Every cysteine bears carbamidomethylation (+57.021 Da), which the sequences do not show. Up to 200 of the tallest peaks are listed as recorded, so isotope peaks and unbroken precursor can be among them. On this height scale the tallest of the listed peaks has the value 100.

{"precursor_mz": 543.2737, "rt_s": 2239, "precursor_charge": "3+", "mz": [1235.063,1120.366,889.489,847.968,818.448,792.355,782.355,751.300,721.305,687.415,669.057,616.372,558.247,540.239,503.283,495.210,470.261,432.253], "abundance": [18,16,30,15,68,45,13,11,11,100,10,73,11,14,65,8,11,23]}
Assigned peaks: y4+ at 432.25, y5+ at 503.28, b7-H2O+ at 558.25, y6+ at 616.37, y7+ at 687.42, b8-H2O+ at 721.31, b9-H2O+ at 792.36, y8+ at 818.45, y9+ at 889.49
Peptide matches: {"SATAASSYAMALADVAK": "90%"}
Error: +4.3 ppm | Intensity explained: 79% | Taxon: Arabidopsis thaliana | Order taken from the database: S1-Y8, D14-K17

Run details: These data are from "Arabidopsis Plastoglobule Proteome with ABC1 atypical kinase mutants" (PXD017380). The origin of the sample is Arabidopsis thaliana. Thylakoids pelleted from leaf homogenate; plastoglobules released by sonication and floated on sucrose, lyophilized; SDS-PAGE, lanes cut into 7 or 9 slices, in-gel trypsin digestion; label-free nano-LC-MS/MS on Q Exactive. Sample details: strain: Col-0; time: 2.5 weeks growth; medium: soil, 16 hour photoperiod. Peptides were produced with trypsin as the protease. Mass spectrometer used: Q Exactive.